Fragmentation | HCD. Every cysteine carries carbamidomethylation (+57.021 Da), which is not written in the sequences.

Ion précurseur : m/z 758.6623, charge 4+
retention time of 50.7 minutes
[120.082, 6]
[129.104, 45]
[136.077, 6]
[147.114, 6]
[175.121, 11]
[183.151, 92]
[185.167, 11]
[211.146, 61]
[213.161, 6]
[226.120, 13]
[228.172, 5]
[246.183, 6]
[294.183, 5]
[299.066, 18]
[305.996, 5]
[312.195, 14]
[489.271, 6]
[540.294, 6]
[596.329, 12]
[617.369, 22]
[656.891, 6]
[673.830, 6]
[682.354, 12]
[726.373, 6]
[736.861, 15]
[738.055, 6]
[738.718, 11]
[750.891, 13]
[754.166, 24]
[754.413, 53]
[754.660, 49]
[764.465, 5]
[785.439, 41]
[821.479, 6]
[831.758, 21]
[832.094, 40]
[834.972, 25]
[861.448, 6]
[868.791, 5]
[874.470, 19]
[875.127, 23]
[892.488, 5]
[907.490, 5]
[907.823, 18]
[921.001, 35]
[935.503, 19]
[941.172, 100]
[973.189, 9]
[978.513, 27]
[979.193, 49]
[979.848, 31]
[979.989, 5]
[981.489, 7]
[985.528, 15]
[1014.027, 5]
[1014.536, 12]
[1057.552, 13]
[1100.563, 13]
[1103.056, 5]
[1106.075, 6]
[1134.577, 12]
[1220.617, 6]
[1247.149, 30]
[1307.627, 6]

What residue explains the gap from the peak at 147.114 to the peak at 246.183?
Gap of 99.069 observed, consistent with residue mass 99.068 for valine (V).

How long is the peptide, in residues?
29 amino acid residues.

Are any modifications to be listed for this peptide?
No, there is none to report.

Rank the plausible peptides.
  PLTVKPQGPSADGDVGAELTRPLDKNEVK [confident]

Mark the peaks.
941.172 y27^3
183.151 a2
211.146 b2
754.413 prec-NH3^4
754.660 prec-NH3^4 iso1
129.104 y1-H2O
785.439 y14^2
832.094 y24^3 iso1
921.001 y17^2
1247.149 y24^2
978.513 y18^2
834.972 y15^2
754.166 prec-H2O^4
617.369 y5
831.758 y24^3
874.470 y25^3
312.195 b3
1057.552 y20^2
226.120 int PQ
596.329 b12^2
1134.577 y22^2
682.354 b14^2
246.183 y2
1106.075 y21^2
489.271 y4
147.114 y1
673.830 b14-NH3^2
656.891 y11^2
907.490 y26^3
764.465 b7
228.172 y2-H2O
294.183 b3-H2O
892.488 y16^2
1014.027 y19^2

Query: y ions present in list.
y1, y2, y4, y5, y11, y14, y15, y16, y17, y18, y19, y20, y21, y22, y24, y25, y26 and y27.

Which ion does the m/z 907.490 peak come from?
m/z 907.490: y26^3, the last 26 residues (VKPQGPSADGDVGAELTRPLDKNEVK), charge 3+.